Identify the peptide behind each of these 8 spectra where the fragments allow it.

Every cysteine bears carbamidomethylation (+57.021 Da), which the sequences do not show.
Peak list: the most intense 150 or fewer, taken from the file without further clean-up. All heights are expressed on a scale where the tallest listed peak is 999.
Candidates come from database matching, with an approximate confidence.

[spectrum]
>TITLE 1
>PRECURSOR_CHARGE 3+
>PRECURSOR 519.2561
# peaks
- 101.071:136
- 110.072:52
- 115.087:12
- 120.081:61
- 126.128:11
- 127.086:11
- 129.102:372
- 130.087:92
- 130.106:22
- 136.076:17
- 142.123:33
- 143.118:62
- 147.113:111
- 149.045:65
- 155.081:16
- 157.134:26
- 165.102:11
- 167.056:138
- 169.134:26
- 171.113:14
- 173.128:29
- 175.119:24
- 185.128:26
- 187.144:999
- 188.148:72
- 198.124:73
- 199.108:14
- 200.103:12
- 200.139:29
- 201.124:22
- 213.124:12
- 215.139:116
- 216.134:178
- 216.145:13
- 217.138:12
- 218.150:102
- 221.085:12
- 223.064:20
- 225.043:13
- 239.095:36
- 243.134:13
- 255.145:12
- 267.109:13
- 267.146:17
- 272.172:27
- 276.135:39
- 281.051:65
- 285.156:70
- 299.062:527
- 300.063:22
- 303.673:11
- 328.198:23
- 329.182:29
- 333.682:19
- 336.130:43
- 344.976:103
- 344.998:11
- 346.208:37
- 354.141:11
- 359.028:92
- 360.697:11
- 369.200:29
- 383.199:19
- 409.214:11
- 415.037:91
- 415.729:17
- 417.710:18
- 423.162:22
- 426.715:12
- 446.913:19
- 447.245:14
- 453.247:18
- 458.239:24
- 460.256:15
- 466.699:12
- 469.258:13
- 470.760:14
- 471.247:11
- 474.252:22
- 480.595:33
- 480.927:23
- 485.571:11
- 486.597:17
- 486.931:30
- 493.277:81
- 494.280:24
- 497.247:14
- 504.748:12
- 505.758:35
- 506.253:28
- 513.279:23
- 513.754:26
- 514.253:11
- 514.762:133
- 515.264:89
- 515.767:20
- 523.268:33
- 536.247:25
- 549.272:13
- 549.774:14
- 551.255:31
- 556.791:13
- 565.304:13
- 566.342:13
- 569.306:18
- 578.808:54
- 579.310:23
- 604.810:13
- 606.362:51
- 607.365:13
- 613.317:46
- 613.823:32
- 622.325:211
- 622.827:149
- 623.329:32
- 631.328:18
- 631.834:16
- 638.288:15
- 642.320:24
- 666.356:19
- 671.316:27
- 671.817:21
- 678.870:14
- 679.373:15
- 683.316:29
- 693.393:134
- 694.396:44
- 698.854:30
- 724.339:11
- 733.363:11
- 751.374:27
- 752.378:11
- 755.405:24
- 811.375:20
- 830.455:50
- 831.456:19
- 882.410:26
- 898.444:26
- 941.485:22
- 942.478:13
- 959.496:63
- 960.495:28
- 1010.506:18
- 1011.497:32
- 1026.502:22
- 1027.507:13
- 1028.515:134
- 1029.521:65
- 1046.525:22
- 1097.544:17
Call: TLSKS[+79.9663]EHSLFQAK - 95%
Calculated monoisotopic mass: 1554.7443 Da
Protein: Neuron navigator 1 (NAV1, Q8NEY1)
Interpreted peaks: 101.071: imm Q; 110.072: imm H; 120.081: imm F; 129.102: y1-18; 130.087: y1-17; 130.106: y1-18 M+1; 147.113: y1; 187.144: a2; 188.148: a2 M+1; 198.124: int(SK-18); 200.103: int(QA); 200.139: y2-18; 201.124: y2-17; 215.139: b2; 216.134: int(SK); 216.145: b2 M+1; 217.138: int(SK) M+1; 218.150: y2; 267.109: int(EH); 276.135: int(FQ); 328.198: y3-18; 329.182: y3-17; 336.130: int(EHS-18); 346.208: y3; 354.141: int(EHS); 383.199: b7-98(2+); 415.729: y7(2+); 426.715: b8-98(2+); 460.256: int(LFQA); 466.699: b8-18(2+); 471.247: y8-18(2+); 485.571: y12(3+); 486.597: p-98(3+); 493.277: y4; 494.280: y4 M+1; 514.762: y9-98(2+); 515.264: y9-98(2+) M+1; 515.767: y9-98(2+) M+2; 556.791: b10-98(2+); 578.808: y10-98(2+); 579.310: y10-98(2+) M+1; 606.362: y5; 607.365: y5 M+1; 622.325: y11-98(2+); 622.827: y11-98(2+) M+1; 623.329: y11-98(2+) M+2; 671.316: y11(2+); 671.817: y11(2+) M+1; 678.870: y12-98(2+); 679.373: y12-98(2+) M+1; 693.393: y6; 694.396: y6 M+1; 830.455: y7; 831.456: y7 M+1; 941.485: y8-18; 942.478: y8-18 M+1; 959.496: y8; 960.495: y8 M+1; 1028.515: y9-98; 1029.521: y9-98 M+1

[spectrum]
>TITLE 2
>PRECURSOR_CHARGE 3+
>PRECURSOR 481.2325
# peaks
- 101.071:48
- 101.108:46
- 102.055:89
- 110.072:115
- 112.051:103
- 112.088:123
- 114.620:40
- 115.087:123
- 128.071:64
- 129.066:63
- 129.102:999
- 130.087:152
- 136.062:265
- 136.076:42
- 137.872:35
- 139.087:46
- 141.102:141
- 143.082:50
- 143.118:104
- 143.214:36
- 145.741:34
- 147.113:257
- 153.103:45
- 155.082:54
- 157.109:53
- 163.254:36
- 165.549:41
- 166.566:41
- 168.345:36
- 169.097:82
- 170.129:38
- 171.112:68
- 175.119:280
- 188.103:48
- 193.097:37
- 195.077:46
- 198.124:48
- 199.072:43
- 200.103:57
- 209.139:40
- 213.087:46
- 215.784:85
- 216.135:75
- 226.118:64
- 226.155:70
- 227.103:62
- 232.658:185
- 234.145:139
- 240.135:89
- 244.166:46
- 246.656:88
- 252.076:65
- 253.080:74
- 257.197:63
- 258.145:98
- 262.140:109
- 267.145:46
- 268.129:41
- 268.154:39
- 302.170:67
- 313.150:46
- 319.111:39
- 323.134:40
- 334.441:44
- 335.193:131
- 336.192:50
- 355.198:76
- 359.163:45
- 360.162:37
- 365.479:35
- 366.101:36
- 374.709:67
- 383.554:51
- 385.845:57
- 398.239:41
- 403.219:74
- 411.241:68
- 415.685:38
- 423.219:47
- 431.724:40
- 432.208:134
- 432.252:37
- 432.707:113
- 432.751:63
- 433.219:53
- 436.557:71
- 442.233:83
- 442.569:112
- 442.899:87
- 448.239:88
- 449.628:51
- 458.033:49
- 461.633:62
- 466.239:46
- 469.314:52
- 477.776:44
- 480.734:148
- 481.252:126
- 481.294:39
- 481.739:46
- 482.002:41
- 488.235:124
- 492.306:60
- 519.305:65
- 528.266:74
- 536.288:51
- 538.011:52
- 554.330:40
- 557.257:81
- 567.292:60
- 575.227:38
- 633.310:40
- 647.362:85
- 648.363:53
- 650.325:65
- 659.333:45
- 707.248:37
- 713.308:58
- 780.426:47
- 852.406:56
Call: unassigned

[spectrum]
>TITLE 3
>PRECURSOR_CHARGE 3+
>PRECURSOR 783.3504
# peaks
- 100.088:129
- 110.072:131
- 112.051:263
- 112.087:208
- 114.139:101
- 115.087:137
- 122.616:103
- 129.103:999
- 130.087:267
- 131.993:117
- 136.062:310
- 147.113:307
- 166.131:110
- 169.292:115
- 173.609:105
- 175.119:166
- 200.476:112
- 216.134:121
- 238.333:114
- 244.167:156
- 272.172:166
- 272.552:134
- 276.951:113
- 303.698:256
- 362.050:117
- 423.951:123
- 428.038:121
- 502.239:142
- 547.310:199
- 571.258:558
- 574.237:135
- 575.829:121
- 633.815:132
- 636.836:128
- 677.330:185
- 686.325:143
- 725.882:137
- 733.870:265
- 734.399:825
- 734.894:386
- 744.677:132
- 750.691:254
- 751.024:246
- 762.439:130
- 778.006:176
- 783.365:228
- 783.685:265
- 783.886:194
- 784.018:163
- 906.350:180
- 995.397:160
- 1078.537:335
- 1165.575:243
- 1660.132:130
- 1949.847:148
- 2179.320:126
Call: none found

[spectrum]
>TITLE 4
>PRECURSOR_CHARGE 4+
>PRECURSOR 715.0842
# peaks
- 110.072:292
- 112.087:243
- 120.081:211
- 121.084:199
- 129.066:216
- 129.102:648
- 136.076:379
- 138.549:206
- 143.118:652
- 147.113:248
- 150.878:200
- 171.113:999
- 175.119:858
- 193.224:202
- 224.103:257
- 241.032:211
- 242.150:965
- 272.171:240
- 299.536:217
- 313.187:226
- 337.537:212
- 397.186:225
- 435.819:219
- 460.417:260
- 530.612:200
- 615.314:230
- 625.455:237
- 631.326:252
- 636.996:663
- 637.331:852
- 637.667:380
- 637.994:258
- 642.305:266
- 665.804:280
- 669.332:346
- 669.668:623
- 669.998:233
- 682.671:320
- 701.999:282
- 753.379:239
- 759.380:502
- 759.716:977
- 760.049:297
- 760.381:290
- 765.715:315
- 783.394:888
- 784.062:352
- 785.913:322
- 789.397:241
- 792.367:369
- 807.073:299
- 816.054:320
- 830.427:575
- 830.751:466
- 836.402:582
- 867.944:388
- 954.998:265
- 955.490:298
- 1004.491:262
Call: no confident match

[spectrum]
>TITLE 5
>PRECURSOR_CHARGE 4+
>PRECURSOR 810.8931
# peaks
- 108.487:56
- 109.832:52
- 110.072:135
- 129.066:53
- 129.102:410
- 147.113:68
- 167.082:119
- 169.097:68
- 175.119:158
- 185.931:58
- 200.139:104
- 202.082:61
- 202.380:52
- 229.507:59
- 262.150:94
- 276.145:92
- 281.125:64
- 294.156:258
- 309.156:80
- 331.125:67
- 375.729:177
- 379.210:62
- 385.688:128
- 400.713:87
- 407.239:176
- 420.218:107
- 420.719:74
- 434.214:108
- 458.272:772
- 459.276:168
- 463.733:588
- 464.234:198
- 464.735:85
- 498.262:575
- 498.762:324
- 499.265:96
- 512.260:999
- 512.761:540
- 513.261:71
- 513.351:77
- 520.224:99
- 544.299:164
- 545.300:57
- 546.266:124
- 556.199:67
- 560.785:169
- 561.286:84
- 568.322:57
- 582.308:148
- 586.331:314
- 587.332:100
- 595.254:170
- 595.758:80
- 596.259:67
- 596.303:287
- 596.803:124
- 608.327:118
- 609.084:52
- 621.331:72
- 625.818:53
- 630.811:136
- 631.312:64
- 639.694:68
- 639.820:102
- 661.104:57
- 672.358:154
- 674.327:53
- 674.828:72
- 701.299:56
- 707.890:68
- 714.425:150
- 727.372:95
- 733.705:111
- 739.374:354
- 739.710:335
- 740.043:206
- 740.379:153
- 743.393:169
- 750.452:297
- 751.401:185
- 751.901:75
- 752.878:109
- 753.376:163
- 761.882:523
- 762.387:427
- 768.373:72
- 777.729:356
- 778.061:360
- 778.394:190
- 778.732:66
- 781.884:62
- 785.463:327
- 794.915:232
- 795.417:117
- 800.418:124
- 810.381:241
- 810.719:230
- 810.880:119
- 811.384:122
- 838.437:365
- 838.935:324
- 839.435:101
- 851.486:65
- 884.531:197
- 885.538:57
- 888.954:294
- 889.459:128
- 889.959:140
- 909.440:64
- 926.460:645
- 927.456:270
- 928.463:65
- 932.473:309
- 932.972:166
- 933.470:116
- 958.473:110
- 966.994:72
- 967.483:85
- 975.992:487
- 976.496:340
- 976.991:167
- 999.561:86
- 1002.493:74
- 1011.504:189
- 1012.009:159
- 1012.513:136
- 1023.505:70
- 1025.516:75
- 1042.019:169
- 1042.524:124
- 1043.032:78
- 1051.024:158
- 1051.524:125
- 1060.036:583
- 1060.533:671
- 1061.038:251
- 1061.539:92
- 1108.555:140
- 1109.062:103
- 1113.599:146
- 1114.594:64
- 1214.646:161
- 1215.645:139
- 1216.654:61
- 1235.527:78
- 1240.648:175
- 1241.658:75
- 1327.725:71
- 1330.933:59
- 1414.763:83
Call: no confident match

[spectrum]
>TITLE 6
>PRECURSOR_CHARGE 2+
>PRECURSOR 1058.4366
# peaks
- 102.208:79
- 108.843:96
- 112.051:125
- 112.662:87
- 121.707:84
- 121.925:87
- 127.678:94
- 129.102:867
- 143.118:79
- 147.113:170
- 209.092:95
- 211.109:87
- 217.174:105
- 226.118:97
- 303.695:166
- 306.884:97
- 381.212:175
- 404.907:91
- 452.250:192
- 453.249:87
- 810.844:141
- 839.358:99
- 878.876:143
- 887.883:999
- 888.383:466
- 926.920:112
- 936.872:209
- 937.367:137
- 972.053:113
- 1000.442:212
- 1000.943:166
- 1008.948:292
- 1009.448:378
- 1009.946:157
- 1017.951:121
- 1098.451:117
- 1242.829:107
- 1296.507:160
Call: none found

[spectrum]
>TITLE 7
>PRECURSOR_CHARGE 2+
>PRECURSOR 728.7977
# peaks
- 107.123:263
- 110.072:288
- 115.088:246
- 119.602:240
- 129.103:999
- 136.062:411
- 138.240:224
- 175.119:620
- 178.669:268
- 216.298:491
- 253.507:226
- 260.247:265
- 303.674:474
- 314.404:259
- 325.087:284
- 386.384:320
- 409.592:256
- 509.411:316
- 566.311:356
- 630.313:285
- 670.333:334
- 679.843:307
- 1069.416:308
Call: unassigned

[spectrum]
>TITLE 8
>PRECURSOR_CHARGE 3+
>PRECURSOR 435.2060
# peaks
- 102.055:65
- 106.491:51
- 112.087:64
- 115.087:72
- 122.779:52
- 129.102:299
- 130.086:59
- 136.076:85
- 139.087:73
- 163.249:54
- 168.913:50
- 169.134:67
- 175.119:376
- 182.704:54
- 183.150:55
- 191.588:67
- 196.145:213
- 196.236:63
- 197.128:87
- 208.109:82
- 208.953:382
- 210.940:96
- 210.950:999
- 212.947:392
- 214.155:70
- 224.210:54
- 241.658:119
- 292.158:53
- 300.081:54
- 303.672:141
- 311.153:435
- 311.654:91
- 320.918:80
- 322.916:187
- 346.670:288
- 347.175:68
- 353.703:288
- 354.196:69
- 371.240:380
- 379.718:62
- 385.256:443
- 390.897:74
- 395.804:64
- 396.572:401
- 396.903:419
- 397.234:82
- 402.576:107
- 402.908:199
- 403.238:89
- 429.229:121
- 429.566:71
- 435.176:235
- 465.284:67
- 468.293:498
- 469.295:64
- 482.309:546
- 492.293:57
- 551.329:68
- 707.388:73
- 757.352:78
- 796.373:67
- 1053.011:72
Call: no confident match

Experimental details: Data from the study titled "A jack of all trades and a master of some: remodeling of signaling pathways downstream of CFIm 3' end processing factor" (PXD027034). Source organism: Homo sapiens. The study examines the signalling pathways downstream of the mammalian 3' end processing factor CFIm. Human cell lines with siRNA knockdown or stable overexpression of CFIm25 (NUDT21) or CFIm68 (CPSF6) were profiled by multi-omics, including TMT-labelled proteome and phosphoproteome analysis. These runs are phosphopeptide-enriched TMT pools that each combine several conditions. MS used: Q Exactive HF.